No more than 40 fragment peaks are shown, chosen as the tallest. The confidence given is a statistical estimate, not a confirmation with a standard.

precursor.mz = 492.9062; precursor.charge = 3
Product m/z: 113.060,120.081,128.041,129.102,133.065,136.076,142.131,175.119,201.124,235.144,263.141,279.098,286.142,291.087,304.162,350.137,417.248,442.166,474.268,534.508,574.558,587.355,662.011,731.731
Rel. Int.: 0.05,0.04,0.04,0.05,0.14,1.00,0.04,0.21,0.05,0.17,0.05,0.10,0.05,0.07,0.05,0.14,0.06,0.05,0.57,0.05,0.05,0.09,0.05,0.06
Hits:
1. VYYDAYDLGLER | 99%
Formula: C68H97N15O22
Error: +2.4 ppm
Matched intensity: 79%
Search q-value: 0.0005
Protein's organism: Pyrococcus furiosus
Neutral mass: 1475.697 Da
Matched peaks:
136.076	immonium Y
175.119	y1
235.144	a2
263.141	b2
279.098	int. YD
286.142	int. DLG
304.162	y2
350.137	int. YDA
417.248	y3
442.166	int. YYD
474.268	y4
587.355	y5

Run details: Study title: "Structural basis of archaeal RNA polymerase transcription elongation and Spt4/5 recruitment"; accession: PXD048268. The sample was obtained from Pyrococcus furiosus. Structure-function study of archaeal RNA polymerase and Spt4/5 in Pyrococcus furiosus. Affinity purification-mass spectrometry compared His-tagged RNA polymerase (rpoD-tagged strain) pulldowns with a His-tag-only control strain to identify interacting proteins, four replicates each. Enzymatic digestion was performed using trypsin. Measurements were performed with Q Exactive HF as the instrument.